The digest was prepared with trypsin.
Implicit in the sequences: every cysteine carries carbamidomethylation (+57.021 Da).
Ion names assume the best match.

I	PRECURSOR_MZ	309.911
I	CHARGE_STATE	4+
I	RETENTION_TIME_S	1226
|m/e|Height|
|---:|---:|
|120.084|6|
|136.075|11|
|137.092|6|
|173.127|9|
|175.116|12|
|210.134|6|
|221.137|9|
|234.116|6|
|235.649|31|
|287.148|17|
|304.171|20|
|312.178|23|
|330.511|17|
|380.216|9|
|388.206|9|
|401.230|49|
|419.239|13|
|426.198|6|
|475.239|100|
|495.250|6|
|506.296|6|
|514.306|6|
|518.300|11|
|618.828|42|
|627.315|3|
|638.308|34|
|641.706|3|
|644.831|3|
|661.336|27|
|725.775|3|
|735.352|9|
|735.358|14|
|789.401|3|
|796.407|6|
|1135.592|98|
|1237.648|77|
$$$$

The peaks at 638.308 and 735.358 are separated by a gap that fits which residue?
The step is 97.050; proline (P) has residue mass 97.053 and matches it.

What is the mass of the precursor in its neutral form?
1235.615 Da, obtained as 4 × (m/z − 1.00728).

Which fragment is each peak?
175.116 [y1], 312.178 [y2], 475.239 [y3], 638.308 [y4], 735.358 [y5], 1135.592 [y8], 401.230 [int. FRP], 136.075 [immonium Y]

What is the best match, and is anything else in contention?
TFRPPYYHR (very strong)

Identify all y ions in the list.
y1, y2, y3, y4, y5 and y8.

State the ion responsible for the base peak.
The ion y3 gives the peak at m/z 475.239; it corresponds to the last 3 residues (YHR), charge 1+.

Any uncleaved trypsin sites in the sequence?
Missed sites: 0.

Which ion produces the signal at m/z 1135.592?
The m/z 1135.592 peak is y8, meaning the last 8 residues (FRPPYYHR), charge 1+.